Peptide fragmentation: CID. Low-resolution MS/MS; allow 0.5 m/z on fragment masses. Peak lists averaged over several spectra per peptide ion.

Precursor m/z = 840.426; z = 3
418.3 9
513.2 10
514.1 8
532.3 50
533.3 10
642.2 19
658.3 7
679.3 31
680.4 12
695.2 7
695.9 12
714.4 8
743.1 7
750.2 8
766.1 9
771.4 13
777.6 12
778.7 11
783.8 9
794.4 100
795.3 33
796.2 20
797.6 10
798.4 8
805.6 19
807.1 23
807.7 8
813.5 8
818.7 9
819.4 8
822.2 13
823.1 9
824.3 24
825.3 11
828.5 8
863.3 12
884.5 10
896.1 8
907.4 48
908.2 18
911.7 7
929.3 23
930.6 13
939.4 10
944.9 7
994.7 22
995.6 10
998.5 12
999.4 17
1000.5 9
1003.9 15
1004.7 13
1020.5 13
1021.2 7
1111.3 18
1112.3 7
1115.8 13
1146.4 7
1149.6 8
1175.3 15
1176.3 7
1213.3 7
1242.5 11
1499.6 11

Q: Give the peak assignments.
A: y3+ = 418.3 | y4+ = 532.3 | y5+ = 679.3 | y6+ = 794.4 | y7+ = 907.4 | y8+ = 1020.5 | y9+ = 1149.6 | y11++ = 695.9 | y15++ = 896.1 | y16++ = 939.4 | y17++ = 1003.9 | y19++ = 1111.3 | y20++ = 1175.3 | b5+ = 513.2 | b6+ = 642.2 | b9+ = 929.3 | b12+ = 1242.5 | b14+ = 1499.6 | b15++ = 807.1 | b18++ = 994.7 | b20++ = 1115.8 | y16-H2O++ = 930.6 | b10-H2O+ = 998.5 | b10-NH3+ = 999.4 | y4+ M+1 = 533.3 | y5+ M+1 = 680.4 | y6+ M+1 = 795.3 | b10-NH3+ M+1 = 1000.5

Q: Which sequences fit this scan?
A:
1. AVQDVESLSSLIQEILDFNQDR | 0.99

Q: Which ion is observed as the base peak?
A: m/z 794.4: y6+, the last 6 residues (DFNQDR), charge 1+.

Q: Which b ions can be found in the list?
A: b5, b6, b9, b12, b14, b15, b18 and b20.

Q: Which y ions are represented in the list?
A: y3, y4, y5, y6, y7, y8, y9, y11, y15, y16, y17, y19 and y20.

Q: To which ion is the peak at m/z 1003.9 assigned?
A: m/z: 1003.9 | Ion: y17++ | Description: the last 17 residues (ESLSSLIQEILDFNQDR), charge 2+